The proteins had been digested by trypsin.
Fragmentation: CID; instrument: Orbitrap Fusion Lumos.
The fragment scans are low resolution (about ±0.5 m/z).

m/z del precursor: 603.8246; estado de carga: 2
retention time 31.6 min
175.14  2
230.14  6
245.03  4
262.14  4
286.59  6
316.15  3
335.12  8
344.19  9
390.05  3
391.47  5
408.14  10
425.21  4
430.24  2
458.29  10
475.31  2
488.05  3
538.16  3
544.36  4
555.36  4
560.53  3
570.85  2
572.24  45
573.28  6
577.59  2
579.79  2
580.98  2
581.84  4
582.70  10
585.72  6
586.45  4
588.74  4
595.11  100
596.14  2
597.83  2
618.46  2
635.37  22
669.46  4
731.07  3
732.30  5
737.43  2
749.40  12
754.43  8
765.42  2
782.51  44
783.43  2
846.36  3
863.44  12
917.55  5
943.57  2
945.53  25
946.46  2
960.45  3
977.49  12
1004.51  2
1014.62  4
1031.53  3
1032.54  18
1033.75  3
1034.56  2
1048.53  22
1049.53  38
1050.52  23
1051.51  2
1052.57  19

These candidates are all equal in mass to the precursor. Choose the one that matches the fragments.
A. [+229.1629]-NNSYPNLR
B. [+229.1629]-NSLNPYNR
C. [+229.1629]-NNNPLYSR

C
b and y ions matched: 6 for A, 5 for B and 14 for C.

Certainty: 99%
Explained peaks:
y1	175.14
y2-NH3	245.03
y2	262.14
a1	316.15
b1	344.19
y3-NH3	408.14
y3	425.21
a2	430.24
b2	458.29
a3	544.36
b3-NH3	555.36
b3	572.24
b3+i	573.28
parent-H2O^2	595.11
y5	635.37
b4	669.46
y6-NH3	732.30
y6	749.40
a5	754.43
b5-NH3	765.42
b5	782.51
b5+i	783.43
y7-NH3	846.36
y7	863.44
a6	917.55
b6	945.53
b6+i	946.46
a7	1004.51
b7-H2O	1014.62
b7	1032.54